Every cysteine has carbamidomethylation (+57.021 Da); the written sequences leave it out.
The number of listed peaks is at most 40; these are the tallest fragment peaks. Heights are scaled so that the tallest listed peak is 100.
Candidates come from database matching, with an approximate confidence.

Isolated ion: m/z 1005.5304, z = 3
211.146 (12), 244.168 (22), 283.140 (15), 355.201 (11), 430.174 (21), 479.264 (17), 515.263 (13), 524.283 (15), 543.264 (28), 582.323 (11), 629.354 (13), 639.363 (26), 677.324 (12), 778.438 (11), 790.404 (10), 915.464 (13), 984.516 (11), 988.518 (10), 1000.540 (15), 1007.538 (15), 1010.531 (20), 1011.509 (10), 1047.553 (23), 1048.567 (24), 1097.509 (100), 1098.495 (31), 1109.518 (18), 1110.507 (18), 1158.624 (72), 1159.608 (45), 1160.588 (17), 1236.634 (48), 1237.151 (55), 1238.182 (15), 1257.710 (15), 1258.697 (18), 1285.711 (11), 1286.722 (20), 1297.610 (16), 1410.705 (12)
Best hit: M[+15.9949]PGQLPILEGEVFDSVKPGLSAFVDQPK
Confidence: weak, 60%
Assigned peaks: y2+ = 244.17; internal-PGQ = 283.14; y3-NH3+ = 355.20; b4+ = 430.17; b5-CH4SO+ = 479.26; b5+ = 543.26; y19++ = 1010.53; y11+ = 1158.62; y12+ = 1286.72; b13-NH3+ = 1410.71

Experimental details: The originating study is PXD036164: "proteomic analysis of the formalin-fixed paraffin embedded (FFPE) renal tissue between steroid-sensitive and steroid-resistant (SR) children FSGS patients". Organism(s): Homo sapiens. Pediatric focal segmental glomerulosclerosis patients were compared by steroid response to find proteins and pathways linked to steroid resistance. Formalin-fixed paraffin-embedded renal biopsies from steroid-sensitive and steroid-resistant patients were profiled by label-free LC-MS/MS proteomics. Experimental condition: material: kidney biopsy, formalin-fixed paraffin-embedded; clinical group: focal segmental glomerulosclerosis (children). enzyme=trypsin. Instrument: Q Exactive HF, HCD.